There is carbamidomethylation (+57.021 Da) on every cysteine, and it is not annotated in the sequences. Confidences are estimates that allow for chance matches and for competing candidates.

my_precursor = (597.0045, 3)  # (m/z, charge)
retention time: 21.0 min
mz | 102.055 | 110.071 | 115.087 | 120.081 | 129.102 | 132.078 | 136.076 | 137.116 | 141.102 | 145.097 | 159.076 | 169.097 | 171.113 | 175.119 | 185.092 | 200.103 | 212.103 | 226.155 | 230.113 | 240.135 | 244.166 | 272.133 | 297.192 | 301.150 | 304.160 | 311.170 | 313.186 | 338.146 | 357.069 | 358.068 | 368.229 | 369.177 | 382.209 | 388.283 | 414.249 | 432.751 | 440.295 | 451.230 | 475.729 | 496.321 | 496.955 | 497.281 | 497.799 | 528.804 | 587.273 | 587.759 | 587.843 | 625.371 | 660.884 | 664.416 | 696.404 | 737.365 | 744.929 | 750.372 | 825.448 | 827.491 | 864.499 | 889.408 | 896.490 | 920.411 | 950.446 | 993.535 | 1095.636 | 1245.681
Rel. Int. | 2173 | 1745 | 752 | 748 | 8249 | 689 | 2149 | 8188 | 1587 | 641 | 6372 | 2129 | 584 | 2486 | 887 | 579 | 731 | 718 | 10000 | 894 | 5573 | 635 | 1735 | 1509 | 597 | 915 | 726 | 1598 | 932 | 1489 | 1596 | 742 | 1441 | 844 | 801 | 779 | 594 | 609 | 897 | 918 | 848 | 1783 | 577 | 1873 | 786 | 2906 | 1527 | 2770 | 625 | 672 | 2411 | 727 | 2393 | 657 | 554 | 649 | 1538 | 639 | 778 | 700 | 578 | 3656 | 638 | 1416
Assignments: 244.166 -> y2 +PK | 625.371 -> y7 | 313.186 -> y7(2+) | 696.404 -> y8 +A | 825.448 -> y9 +E | 896.490 -> y10 +A | 993.535 -> y11 +P | 660.884 -> y14(2+) +KAK | 744.929 -> y16(2+) +PA | 159.076 -> b2 +TG | 230.113 -> b3 +A | 301.150 -> b4 +A | 129.102 -> y1-H2O | 226.155 -> y2-H2O | 297.192 -> y3-H2O | 368.229 -> y4-H2O | 212.103 -> b3-H2O | 451.230 -> b6-H2O | 200.103 -> internal GAA | 240.135 -> internal AAP | 311.170 -> internal AAPA | 369.177 -> internal PAEA | 382.209 -> internal PAAAA | 496.321 -> internal PAKAK | 102.055 -> E immonium
Ranking:
- TGAAPAKAKPAEAPAAAAPK | 0.99
Mods: none
Formula: C79H133N23O24
Calculated mass: 1787.9894 Da
Precursor error: +1.3 ppm
Share of listed intensity explained: 54%
Bonds covered: 10 of 19
Protein's organism: Homo sapiens
Observed mass: 1787.992 Da
Order taken from the database: T1-G2, P5-A6, K7-K9, P14-A18, P19-K20

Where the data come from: Sample organism: Homo sapiens. The sample: strain: MCF-7; material: cell lysate; method: SILAC, Q Exactive; silac pair: MCF-7 vs MCF-7 control. The proteins underwent trypsin digestion. Fragmentation: HCD.